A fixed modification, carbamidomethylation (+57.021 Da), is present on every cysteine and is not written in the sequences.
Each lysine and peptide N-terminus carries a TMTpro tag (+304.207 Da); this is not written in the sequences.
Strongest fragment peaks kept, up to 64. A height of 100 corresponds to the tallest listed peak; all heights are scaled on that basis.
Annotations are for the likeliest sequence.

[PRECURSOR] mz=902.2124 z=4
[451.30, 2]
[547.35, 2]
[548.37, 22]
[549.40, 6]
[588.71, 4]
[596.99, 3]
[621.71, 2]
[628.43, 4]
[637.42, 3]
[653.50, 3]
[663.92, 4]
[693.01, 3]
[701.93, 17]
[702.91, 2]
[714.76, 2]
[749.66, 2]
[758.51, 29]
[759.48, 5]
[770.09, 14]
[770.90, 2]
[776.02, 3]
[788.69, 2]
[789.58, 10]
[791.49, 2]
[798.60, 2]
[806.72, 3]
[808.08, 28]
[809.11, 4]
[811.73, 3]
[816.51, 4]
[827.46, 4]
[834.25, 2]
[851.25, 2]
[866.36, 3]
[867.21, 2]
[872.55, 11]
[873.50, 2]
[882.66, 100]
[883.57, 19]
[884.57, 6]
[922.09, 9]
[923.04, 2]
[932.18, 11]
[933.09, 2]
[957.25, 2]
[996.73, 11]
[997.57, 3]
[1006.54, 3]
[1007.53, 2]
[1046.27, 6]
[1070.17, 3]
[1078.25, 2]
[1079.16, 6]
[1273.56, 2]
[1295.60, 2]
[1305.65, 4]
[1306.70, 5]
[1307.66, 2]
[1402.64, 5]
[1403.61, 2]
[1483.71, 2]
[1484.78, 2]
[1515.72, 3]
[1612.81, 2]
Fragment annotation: y9++ = 663.92, y11++ = 770.09, y13++ = 882.66, y14++ = 932.18, y15++ = 996.73, y16++ = 1046.27, b4 = 827.46, b8 = 1273.56, b9 = 1402.64, b9++ = 701.93, b10 = 1515.72, b10++ = 758.51, b11++ = 808.08, b13++ = 922.09, y5-H2O or b12++ = 872.55, b9 iso1 = 1403.61
Proposed sequence: EFFVDDSEEIVEVPQPDPNQPKPEGR
Estimated confidence: 90%
Other possibilities: none found
PTMs: only the fixed ones | Matched intensity: 59% | Bonds covered: 9 of 25 | Taxon: Homo sapiens | Residues whose order the peaks leave open: E1-V4, D5-E8, P14-Q15, P16-D17, P18-R26

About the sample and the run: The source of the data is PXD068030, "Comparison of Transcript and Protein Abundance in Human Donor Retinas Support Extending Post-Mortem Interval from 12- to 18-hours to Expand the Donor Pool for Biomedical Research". Organism of origin: Homo sapiens. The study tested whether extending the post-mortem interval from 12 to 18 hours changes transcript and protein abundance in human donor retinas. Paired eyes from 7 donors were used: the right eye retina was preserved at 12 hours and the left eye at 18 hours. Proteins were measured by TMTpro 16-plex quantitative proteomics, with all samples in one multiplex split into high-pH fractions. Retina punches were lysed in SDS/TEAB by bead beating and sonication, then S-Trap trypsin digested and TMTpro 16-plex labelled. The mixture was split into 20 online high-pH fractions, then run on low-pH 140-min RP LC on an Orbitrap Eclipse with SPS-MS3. The sample: material: retina (macular punch inferior to fovea); mixed in multiplex: post-mortem interval 12 h and 18 h, 7 donors; fraction: high pH fraction 20% acetonitrile. Protein digestion was performed with trypsin. Peptides were fragmented with CID and the spectra were recorded on Orbitrap Eclipse. Fragment m/z values are accurate only to about 0.5.